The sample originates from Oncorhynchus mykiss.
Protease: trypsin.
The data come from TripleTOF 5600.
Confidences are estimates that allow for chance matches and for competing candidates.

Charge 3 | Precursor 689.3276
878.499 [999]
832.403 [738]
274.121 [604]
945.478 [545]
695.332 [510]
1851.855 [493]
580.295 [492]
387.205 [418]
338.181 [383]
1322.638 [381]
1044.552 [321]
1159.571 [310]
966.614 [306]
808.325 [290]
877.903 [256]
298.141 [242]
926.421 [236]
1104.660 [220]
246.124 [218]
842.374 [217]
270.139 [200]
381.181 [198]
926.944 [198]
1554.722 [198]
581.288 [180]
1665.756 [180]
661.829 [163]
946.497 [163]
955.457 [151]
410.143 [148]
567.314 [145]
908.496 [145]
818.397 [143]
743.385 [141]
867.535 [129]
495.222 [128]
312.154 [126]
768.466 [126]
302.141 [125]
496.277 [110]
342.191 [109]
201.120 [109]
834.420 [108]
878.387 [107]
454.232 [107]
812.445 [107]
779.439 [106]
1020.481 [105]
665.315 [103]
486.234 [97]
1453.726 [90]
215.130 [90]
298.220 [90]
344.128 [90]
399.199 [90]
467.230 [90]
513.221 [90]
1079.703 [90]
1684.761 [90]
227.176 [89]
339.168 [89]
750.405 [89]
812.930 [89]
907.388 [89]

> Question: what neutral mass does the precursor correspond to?
The neutral mass is 2064.961 Da, from (m/z − 1.00728) × 3.

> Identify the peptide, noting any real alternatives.
DVPAETMYDVLHDIEYR (confidence 99%)

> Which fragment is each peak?
y2: 338.181
y3: 467.230
y5: 695.332
y6: 832.403
y7: 945.478
y8: 1044.552
y9: 1159.571
y9 2+: 580.295
y10: 1322.638
y10 2+: 661.829
y12: 1554.722
y13 2+: 842.374
y14 2+: 877.903
y15: 1851.855
y15 2+: 926.421
b3: 312.154
b8: 907.388
y5-H2O 2+: 339.168
y13-H2O: 1665.756
internal PAE: 298.141
internal HDIE: 495.222

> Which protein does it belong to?
StAR related lipid transfer domain containing 10 (STARD10, A0A8K9UXC5), residues 62 to 78; the same sequence is also encoded elsewhere (other genes: 2).